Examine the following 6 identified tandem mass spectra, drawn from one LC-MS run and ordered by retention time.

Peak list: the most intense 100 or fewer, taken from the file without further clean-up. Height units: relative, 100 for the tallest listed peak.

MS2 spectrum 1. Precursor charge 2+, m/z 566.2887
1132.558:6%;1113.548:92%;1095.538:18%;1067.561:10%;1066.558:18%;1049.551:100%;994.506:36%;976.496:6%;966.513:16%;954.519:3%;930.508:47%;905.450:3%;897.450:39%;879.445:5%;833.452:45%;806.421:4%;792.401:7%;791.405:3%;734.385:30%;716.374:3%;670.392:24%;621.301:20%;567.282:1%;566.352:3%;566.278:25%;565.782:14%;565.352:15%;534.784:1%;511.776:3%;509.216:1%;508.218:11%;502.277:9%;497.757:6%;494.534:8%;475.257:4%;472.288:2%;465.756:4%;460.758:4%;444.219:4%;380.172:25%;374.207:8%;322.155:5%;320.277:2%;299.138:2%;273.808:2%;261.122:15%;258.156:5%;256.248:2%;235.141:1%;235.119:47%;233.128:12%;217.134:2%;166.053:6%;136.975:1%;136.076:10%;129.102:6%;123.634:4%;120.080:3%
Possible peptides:
* HPYILADRM(+15.99)	99%
Fragment annotation: Imm-Y = 136.076, y1 = 166.053, b2 = 235.119, y2-CH4SO = 258.156, y2 = 322.155, internal PYI = 374.207, b3-H2O = 380.172, y4-CH4SO = 444.219, y8-CH4SO^2+ = 465.756, y8^2+ = 497.757, y4 = 508.218, y5 = 621.301, y6-CH4SO = 670.392, y6-H2O = 716.374, y6 = 734.385, b7-H2O = 792.401, y7-CH4SO = 833.452, y7-H2O = 879.445, y7 = 897.450, y8-CH4SO = 930.508, b8 = 966.513, y8-H2O = 976.496, y8 = 994.506

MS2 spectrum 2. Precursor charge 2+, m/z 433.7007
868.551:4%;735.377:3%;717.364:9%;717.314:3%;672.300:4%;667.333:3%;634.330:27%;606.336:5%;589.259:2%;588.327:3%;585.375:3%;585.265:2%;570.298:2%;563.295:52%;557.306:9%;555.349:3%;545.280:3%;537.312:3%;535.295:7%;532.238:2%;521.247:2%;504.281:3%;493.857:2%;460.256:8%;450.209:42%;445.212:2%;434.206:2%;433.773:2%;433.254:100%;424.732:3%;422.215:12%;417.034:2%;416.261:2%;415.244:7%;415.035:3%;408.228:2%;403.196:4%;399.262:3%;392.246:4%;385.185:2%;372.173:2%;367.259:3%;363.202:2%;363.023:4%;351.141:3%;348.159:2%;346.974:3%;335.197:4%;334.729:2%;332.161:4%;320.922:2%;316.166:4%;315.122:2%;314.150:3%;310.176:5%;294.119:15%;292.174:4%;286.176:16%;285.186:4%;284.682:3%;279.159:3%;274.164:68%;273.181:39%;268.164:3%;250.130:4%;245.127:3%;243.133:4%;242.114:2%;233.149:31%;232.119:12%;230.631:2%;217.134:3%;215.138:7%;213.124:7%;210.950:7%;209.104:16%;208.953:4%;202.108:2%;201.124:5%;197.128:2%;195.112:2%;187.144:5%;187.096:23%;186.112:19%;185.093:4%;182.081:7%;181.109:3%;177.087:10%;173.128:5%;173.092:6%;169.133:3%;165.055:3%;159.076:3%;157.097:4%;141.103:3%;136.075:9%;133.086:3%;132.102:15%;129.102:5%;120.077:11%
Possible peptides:
* SPFAEGTSA	90%
Fragment annotation: a2 = 157.097, y2-H2O = 159.076, y2 = 177.087, b2 = 185.093, b3-H2O = 314.150, b3 = 332.161, b4-H2O = 385.185, b4 = 403.196, b5 = 532.238, b6 = 589.259, b7-H2O = 672.300

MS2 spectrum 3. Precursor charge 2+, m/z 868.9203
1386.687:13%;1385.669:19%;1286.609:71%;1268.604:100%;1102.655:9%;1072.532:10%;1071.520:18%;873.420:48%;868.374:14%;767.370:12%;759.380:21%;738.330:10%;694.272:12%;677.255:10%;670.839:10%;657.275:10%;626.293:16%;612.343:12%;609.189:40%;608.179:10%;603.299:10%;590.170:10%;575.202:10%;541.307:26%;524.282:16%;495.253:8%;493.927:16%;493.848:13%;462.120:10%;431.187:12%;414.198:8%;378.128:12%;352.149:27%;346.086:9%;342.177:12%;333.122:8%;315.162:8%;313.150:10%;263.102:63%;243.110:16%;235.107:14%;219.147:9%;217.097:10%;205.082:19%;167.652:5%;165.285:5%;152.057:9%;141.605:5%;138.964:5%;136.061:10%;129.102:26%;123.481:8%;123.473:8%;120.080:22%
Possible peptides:
* AKNQVAM(+15.99)NPTNTVFDA	99%
Fragment annotation: Imm-F = 120.080, y2 = 205.082, internal FD-CO = 235.107, internal NQ = 243.110, internal FD = 263.102, internal NPT = 313.150, internal NTV = 315.162, internal AM(+15.99)N = 333.122, internal NQV = 342.177, y3 = 352.149, internal PTNT = 414.198, b5-NH3 = 524.282, b5 = 541.307, b6 = 612.343, b7 = 759.380, b8 = 873.420, b10 = 1071.520, b10 isotope = 1072.532, b12-H2O = 1268.604, b12 = 1286.609, b13 = 1385.669

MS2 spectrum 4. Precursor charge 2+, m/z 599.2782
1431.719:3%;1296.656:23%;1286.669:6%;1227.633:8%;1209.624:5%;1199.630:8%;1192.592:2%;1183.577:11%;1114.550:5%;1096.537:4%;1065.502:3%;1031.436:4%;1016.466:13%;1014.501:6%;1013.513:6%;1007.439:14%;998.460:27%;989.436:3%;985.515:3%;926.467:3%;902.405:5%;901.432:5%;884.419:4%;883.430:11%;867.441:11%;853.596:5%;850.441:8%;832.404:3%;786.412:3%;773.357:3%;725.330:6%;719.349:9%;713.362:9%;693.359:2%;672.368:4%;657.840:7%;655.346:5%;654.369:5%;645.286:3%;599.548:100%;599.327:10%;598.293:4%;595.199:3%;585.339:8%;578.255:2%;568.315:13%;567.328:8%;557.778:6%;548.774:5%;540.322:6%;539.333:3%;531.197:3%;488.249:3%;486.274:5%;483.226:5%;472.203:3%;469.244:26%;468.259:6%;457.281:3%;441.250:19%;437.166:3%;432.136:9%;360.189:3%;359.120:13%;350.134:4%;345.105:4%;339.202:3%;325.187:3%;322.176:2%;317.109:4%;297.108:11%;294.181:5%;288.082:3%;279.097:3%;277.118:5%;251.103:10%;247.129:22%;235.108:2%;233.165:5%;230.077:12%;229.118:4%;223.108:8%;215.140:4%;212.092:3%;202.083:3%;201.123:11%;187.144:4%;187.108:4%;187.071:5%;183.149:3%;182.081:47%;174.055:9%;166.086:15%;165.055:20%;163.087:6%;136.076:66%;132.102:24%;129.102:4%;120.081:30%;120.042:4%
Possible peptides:
* QPLFVSGGDDY	99%
Fragment annotation: Imm-F = 120.081, Imm-Y = 136.076, y1 = 182.081, internal SGG = 202.083, internal GGD = 230.077, y2-H2O = 279.097, internal GDD = 288.082, y2 = 297.108, internal SGGD = 317.109, b3-NH3 = 322.176, b3 = 339.202, internal GGDD = 345.105, internal PLFV = 457.281, b4-H2O = 468.259, b4-NH3 = 469.244, b4 = 486.274, b5-H2O = 567.328, b5-NH3 = 568.315, b5 = 585.339, y6-H2O = 595.199, b6-NH3 = 655.346, b6 = 672.368, b8 = 786.412, b9-H2O = 883.430, b9-NH3 = 884.419, b9 = 901.432, b10-H2O = 998.460, b10 = 1016.466

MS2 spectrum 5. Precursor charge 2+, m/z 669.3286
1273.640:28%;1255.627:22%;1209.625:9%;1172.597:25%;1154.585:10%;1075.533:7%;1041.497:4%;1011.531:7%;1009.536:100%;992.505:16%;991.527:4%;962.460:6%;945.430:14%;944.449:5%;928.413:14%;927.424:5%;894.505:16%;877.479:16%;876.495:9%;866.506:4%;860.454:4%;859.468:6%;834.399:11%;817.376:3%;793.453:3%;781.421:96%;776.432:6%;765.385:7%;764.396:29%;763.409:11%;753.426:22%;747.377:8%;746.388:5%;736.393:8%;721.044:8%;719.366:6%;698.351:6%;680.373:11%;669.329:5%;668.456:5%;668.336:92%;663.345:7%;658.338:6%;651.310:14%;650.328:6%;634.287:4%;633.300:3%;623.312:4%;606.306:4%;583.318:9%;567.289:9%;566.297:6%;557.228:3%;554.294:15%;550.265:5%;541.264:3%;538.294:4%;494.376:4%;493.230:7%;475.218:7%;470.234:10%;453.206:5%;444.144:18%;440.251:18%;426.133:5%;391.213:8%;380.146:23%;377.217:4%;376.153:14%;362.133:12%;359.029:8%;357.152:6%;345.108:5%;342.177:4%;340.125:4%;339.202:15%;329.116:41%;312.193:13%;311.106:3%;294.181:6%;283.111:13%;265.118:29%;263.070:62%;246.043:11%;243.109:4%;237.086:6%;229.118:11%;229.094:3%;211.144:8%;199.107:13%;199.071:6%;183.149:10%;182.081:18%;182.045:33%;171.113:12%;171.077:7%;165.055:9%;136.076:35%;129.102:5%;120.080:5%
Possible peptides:
* TPIQNNLLDM(+15.99)Y	98%
Fragment annotation: Imm-Y = 136.076, a2 = 171.113, y1 = 182.081, internal PI-CO = 183.149, b2 = 199.107, internal PI = 211.144, internal NN = 229.094, internal LD = 229.118, internal QN = 243.109, internal DM(+15.99) = 263.070, y2-CH4SO = 265.118, b3-H2O = 294.181, y2-H2O = 311.106, b3 = 312.193, y2 = 329.116, internal PIQ = 339.202, internal NNL = 342.177, internal QNN = 357.152, internal LDM(+15.99) = 376.153, y3-CH4SO = 380.146, y3-H2O = 426.133, b4 = 440.251, y3 = 444.144, internal IQNN = 470.234, y4-CH4SO = 493.230, b5 = 554.294, y4 = 557.228, internal PIQNN = 567.289, b6-H2O = 650.328, b6-NH3 = 651.310, precursor^2+ = 669.329, internal PIQNNL = 680.373, a7 = 753.426, b7-H2O = 763.409, b7-NH3 = 764.396, b7 = 781.421, y7-CH4SO = 834.399, a8 = 866.506, b8-H2O = 876.495, b8-NH3 = 877.479, b8 = 894.505, y8-CH4SO = 962.460, b9-H2O = 991.527, b9-NH3 = 992.505, b9 = 1009.536, y10-CH4SO = 1172.597

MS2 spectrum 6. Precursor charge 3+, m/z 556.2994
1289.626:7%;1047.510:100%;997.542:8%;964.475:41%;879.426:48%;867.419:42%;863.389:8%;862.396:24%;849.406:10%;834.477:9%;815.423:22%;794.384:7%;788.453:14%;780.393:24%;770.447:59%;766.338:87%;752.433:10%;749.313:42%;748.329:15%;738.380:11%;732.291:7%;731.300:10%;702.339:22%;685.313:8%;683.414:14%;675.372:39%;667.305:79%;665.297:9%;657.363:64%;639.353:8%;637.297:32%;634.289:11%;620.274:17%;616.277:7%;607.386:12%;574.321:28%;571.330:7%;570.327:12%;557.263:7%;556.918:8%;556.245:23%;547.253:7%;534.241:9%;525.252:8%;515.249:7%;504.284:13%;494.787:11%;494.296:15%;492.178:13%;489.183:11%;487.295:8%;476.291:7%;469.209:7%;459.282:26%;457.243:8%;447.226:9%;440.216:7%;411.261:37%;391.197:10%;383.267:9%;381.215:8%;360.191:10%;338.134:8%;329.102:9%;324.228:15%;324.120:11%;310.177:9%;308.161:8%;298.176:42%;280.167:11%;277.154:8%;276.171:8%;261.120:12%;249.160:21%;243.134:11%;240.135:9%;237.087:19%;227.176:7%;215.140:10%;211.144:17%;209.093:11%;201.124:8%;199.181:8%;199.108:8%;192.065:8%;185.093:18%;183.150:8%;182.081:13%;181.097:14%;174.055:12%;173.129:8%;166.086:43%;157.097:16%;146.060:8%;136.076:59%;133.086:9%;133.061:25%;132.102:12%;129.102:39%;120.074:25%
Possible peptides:
* SPLLYTLIEKTM(+15.99)QN	99%
Fragment annotation: y1 = 133.061, Imm-Y = 136.076, a2 = 157.097, b2 = 185.093, y2 = 261.120, b3-H2O = 280.167, b3 = 298.176, internal PLL = 324.228, a4 = 383.267, b4 = 411.261, y7^2+ = 440.216, y11^3+ = 457.243, internal PLLY = 487.295, y4-NH3 = 492.178, b5 = 574.321, y5-NH3 = 620.274, y5 = 637.297, b6-H2O = 657.363, b6 = 675.372, y6-CH4SO = 702.339, y6-H2O = 748.329, y6-NH3 = 749.313, y6 = 766.338, b7-H2O = 770.447, b7 = 788.453, y7-CH4SO = 815.423, y7-NH3 = 862.396, y7 = 879.426

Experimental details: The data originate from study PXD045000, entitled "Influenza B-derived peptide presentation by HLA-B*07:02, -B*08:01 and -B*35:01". The sample was obtained from Homo sapiens. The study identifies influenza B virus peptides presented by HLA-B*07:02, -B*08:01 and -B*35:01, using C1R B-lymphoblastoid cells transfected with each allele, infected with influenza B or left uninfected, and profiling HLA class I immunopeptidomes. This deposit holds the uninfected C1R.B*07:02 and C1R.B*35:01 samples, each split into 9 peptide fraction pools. Sample details: strain: C1R.B*35:01; material: B-lymphoblastoid cells; genotype: transfected with HLA-B*35:01; treatment: uninfected; extract: HLA class I peptides immunopurified with W6/32 antibody; fraction: pool 8. Protease treatment was omitted before the peptides were measured. The mass spectrometer used for acquisition was Q Exactive.